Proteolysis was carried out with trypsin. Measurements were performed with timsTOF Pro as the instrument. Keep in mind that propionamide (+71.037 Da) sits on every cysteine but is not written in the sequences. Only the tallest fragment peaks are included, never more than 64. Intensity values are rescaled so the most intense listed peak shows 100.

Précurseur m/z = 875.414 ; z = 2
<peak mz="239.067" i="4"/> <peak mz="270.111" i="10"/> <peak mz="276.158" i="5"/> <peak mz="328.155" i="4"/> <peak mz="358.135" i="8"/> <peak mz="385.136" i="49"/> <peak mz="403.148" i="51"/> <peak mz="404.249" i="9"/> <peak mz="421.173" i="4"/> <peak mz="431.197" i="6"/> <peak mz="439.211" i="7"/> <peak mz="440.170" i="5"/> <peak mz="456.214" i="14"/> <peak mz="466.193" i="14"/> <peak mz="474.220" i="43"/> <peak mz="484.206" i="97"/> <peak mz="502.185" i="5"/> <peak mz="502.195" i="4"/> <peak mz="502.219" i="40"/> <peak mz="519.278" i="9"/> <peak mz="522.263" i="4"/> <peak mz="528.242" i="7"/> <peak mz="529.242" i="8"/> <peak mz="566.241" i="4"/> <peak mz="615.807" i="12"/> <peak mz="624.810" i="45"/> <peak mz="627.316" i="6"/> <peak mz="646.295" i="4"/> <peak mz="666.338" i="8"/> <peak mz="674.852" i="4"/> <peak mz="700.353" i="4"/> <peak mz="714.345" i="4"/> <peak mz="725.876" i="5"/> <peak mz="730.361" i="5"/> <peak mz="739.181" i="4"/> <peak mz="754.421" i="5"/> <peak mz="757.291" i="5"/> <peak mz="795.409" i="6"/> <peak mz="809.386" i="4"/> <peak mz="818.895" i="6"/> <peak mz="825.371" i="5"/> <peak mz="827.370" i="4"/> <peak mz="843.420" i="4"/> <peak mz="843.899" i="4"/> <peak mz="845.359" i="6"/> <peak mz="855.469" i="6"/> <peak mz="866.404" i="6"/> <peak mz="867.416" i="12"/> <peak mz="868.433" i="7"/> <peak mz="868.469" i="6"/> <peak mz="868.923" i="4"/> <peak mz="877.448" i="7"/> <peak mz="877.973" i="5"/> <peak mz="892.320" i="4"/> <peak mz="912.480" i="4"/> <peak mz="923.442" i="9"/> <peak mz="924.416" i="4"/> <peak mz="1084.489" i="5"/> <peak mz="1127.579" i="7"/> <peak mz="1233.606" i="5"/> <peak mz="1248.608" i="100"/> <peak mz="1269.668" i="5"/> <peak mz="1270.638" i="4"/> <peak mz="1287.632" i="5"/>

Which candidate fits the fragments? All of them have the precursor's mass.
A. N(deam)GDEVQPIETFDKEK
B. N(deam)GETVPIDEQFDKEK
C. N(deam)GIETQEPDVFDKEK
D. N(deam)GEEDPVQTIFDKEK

Choice B, N(deam)GETVPIDEQFDKEK.

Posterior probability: 95%
Identified fragments:
* 276.16 = y2
* 385.14 = b4-H2O
* 403.15 = b4
* 404.25 = y3
* 474.22 = a5
* 484.21 = b5-H2O
* 502.22 = b5
* 519.28 = y4
* 615.81 = y10-H2O^2
* 624.81 = y10^2
* 666.34 = y5
* 809.39 = y14-NH3^2
* 827.37 = b8
* 866.40 = precursor-H2O^2
* 923.44 = y7
* 1084.49 = b10
* 1248.61 = y10